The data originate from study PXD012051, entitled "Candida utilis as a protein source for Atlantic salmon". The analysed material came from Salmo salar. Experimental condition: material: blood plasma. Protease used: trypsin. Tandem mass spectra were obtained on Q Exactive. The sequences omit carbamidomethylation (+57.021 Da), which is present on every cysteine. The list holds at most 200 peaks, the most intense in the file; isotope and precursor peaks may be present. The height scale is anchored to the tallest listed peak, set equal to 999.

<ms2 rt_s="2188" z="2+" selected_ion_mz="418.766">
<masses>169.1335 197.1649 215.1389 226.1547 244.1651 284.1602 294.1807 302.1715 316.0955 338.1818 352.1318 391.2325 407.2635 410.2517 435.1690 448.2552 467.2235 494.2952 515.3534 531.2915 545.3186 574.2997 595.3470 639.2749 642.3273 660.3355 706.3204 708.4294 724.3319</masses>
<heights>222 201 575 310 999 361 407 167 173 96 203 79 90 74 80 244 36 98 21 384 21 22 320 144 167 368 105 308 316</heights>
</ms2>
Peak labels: 294.1807 = y2 | 407.2635 = y3 | 494.2952 = y4 | 595.3470 = y5 | 708.4294 = y6 | 410.2517 = parent-NH3++
Leading candidate: KLTSLFK
Reliability: weak, 50%
Not ruled out: KITSLFK, weak, 50%